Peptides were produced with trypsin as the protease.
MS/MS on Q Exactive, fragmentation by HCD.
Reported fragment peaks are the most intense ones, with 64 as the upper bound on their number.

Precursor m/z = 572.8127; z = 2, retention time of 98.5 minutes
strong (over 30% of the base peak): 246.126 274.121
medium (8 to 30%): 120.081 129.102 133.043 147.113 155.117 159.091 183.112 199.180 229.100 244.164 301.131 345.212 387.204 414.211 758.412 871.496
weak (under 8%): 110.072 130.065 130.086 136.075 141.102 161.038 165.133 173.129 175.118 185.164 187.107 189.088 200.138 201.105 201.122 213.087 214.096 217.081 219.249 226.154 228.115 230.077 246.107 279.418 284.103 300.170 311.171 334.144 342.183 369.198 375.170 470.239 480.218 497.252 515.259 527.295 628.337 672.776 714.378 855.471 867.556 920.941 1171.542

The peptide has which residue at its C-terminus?
K, lysine.

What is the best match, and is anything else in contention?
- C[Carbamidomethyl]LIWNITPK | 98%

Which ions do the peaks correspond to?
147.11 y_1, 244.16 y_2, 345.21 y_3, 758.41 y_6, 871.50 y_7, 274.12 b_2, 387.20 b_3, 129.10 y_1-H2O, 130.09 y_1-NH3, 226.15 y_2-H2O, 369.20 b_3-H2O, 133.04 a_1, 246.13 a_2, 300.17 int(IW), 301.13 int(WN), 414.21 int(IWN), 515.26 int(WNIT), 527.30 int(LIWN), 159.09 imm. W

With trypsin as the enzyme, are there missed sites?
It has none.

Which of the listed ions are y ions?
y1, y2, y3, y6 and y7.